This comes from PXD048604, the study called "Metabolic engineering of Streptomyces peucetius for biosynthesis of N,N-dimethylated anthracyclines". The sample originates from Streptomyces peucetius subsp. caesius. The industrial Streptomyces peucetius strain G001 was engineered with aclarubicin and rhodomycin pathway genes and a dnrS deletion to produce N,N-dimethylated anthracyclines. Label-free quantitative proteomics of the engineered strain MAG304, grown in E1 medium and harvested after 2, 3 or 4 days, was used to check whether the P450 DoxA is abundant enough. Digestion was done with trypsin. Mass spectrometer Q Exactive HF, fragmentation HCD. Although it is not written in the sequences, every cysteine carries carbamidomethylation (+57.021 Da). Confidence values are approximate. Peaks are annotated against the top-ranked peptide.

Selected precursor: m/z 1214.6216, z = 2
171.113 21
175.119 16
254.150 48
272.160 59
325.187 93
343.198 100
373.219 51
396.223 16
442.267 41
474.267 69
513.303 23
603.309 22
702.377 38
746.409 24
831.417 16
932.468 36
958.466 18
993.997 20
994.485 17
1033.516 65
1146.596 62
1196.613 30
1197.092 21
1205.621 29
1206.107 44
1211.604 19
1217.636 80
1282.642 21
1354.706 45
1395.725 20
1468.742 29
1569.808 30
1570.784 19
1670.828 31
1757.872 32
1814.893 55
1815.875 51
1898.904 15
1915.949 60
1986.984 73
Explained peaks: {"171.11": "b2", "175.12": "y1", "254.15": "b3-H2O", "272.16": "b3", "325.19": "b4-H2O", "343.20": "b4", "373.22": "y3", "442.27": "b5", "474.27": "y4", "513.30": "b6", "603.31": "y5", "702.38": "y6", "831.42": "y7", "932.47": "y8", "958.47": "y18++", "994.00": "y19++", "1033.52": "y9", "1146.60": "y10", "1205.62": "precursor-H2O++", "1206.11": "precursor-NH3++", "1211.60": "b13", "1217.64": "y11", "1282.64": "b14", "1354.71": "y12", "1395.73": "b15", "1468.74": "y13", "1569.81": "y14", "1670.83": "y15", "1757.87": "y16", "1814.89": "y17", "1898.90": "y18-NH3", "1915.95": "y18", "1986.98": "y19"}
Top candidate: AVTAVATGSTTNHALTTEVETPTR, probability 0.99
Molecular formula: C101H170N30O39
Calculated mass: 2427.2241 Da
Bonds covered: 21 of 23
Neutral mass: 2427.229 Da
Order taken from the database: A1-V2, P22-T23